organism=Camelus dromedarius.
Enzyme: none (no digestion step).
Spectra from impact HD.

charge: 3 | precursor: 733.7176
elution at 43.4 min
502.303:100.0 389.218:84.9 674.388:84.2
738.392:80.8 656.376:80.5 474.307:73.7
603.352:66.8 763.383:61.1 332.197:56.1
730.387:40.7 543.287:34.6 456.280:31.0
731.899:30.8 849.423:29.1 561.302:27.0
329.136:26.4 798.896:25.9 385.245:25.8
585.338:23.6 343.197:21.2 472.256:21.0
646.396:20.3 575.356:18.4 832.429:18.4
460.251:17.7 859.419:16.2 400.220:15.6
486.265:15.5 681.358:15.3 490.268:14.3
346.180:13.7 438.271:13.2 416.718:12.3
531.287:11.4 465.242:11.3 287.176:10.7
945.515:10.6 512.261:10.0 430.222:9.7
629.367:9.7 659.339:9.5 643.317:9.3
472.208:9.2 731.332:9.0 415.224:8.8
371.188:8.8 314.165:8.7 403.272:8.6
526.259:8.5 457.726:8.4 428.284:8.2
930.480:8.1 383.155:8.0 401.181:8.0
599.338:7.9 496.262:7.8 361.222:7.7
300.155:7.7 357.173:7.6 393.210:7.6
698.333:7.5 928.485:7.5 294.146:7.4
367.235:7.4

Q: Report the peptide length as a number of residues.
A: The peptide has 22 residues.

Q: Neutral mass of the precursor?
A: With 1.00728 as the proton mass, (m/z − 1.00728) × 3 = 2198.131 Da.

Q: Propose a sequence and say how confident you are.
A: AFLGLTAPPGSKEAEAQAKQQG
Reliability: confident

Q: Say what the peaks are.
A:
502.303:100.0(b5) 389.218:84.9(b4) 674.388:84.2(b7)
738.392:80.8(unassigned) 656.376:80.5(b7-H2O) 474.307:73.7(a5)
603.352:66.8(b6) 763.383:61.1(y15++) 332.197:56.1(b3)
730.387:40.7(y7) 543.287:34.6(unassigned) 456.280:31.0(unassigned)
731.899:30.8(unassigned) 849.423:29.1(y17++) 561.302:27.0(unassigned)
329.136:26.4(unassigned) 798.896:25.9(y16++) 385.245:25.8(internal LGLT)
585.338:23.6(b6-H2O) 343.197:21.2(internal GLTA) 472.256:21.0(unassigned)
646.396:20.3(a7) 575.356:18.4(a6) 832.429:18.4(unassigned)
460.251:17.7(y4) 859.419:16.2(y8) 400.220:15.6(unassigned)
486.265:15.5(unassigned) 681.358:15.3(unassigned) 490.268:14.3(unassigned)
346.180:13.7(unassigned) 438.271:13.2(unassigned) 416.718:12.3(unassigned)
531.287:11.4(y5) 465.242:11.3(unassigned) 287.176:10.7(unassigned)
945.515:10.6(unassigned) 512.261:10.0(unassigned) 430.222:9.7(y8++)
629.367:9.7(unassigned) 659.339:9.5(y6) 643.317:9.3(unassigned)
472.208:9.2(unassigned) 731.332:9.0(unassigned) 415.224:8.8(unassigned)
371.188:8.8(unassigned) 314.165:8.7(unassigned) 403.272:8.6(unassigned)
526.259:8.5(unassigned) 457.726:8.4(unassigned) 428.284:8.2(unassigned)
930.480:8.1(y9) 383.155:8.0(unassigned) 401.181:8.0(unassigned)
599.338:7.9(unassigned) 496.262:7.8(unassigned) 361.222:7.7(a4)
300.155:7.7(unassigned) 357.173:7.6(unassigned) 393.210:7.6(unassigned)
698.333:7.5(unassigned) 928.485:7.5(unassigned) 294.146:7.4(unassigned)
367.235:7.4(unassigned)

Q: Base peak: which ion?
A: The ion b5 gives the peak at m/z 502.303; it corresponds to the first 5 residues (AFLGL), charge 1+.

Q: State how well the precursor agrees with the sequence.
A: From the calculated m/z, 733.7183, an error of -1.0 ppm follows.

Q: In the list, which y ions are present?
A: y4, y5, y6, y7, y8, y9, y15, y16 and y17.